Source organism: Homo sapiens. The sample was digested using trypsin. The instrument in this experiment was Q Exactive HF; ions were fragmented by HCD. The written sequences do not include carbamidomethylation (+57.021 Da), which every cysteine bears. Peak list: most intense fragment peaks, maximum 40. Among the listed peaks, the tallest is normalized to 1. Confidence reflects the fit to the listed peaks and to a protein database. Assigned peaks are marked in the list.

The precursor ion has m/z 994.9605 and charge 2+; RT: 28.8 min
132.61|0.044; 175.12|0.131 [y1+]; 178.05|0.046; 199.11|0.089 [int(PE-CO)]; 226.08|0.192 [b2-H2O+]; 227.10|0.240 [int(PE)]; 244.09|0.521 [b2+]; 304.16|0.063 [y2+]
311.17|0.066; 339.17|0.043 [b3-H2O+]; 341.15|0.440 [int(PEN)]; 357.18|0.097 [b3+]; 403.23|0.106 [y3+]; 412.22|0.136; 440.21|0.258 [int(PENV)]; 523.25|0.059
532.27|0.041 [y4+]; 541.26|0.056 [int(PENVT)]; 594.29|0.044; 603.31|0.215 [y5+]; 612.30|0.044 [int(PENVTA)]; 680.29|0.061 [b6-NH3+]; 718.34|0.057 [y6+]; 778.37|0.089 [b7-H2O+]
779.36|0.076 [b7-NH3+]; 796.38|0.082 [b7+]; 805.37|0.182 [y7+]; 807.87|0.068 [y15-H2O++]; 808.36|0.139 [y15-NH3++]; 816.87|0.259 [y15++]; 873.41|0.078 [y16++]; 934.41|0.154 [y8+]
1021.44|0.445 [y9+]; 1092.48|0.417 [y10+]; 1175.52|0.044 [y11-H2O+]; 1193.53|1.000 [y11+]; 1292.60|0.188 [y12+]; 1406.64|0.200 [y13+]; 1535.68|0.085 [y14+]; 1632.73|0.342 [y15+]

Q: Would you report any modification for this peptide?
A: No modification to report.

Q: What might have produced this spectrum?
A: ENLPENVTASESDAEVER (confidence 99%)

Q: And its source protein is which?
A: NACHT, LRR and PYD domains-containing protein 2 (NLRP2, Q9NX02), residues 660 to 677.

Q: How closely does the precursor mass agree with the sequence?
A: The expected m/z is 994.9558, making the error +4.7 ppm.

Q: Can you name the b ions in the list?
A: b2, b3 and b7.